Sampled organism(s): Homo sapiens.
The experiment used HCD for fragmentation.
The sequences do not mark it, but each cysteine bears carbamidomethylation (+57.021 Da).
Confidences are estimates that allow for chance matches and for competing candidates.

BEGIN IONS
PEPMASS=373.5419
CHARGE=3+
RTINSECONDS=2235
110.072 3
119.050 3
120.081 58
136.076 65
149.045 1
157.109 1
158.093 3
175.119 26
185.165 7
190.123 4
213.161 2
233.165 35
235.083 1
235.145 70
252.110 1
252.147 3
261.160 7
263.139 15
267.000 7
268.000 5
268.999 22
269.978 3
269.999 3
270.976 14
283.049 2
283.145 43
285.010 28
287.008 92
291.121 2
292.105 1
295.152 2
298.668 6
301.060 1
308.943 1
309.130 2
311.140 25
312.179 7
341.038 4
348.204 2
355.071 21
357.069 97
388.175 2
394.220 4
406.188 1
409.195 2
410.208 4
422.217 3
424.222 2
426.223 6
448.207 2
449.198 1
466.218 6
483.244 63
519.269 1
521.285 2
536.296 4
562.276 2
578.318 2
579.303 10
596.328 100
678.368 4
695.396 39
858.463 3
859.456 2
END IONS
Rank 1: IFYVLGNHR 0.99
Modifications: none
Calculated monoisotopic mass: 1117.6033 Da
Mass error: +0.5 ppm
From protein: MAU2 chromatid cohesion factor homolog (MAU2, Q9Y6X3)
Position in protein: 508-516
Protein's organism: Homo sapiens
Peak labels: y1 = 175.119 | y2 = 312.179 | y3 = 426.223 | y4 = 483.244 | y5 = 596.328 | y5^2 = 298.668 | y6 = 695.396 | y6^2 = 348.204 | y7 = 858.463 | b2 = 261.160 | b3 = 424.222 | y1-H2O = 157.109 | y1-NH3 = 158.093 | y2-NH3 = 295.152 | y3-NH3 = 409.195 | y4-NH3 = 466.218 | y5-NH3 = 579.303 | y6-NH3 = 678.368 | a2 = 233.165 | int VL-CO = 185.165 | int VL = 213.161 | int YV-CO = 235.145 | int NH = 252.110 | int YV = 263.139 | int FY-CO = 283.145 | int GNH = 309.130 | int FY = 311.140 | int FYV = 410.208 | int LGNH = 422.217 | immonium H = 110.072 | immonium F = 120.081 | immonium Y = 136.076